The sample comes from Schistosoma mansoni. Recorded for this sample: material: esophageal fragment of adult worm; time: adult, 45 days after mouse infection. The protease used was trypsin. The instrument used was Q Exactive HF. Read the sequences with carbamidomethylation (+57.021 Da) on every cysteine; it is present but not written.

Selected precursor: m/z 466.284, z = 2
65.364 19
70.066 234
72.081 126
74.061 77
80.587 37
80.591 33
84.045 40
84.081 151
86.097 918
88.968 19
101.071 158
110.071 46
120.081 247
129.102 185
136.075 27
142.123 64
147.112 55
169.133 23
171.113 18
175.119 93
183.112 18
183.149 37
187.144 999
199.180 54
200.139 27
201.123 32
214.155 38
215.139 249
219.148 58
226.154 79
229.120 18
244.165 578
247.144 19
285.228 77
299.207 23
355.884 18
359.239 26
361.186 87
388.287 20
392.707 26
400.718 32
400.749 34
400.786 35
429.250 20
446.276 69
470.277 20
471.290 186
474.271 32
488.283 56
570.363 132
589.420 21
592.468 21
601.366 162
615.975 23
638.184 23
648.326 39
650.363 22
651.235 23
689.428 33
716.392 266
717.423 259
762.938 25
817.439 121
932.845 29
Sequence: TLFVGGIPK 99%
Modified residues: none; Chemical formula: C45H74N10O11; Calculated monoisotopic mass: 930.5539 Da; Explained intensity: 69%; Cleavages seen: 5 of 8; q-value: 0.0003; Observed mass: 930.553 Da
Interpreted peaks:
- imm. P, 70.066
- imm. V, 72.081
- a(1), 74.061
- imm. K-NH3, 84.081
- imm. L/I, 86.097
- imm. F, 120.081
- y(1)-H2O, 129.102
- y(1), 147.112
- int GI, 171.113
- a(2), 187.144
- b(2), 215.139
- int FV-CO, 219.148
- y(2)-H2O, 226.154
- y(2), 244.165
- int FV, 247.144
- int FVGG, 361.186
- y(5), 471.290
- y(6), 570.363
- y(7), 717.423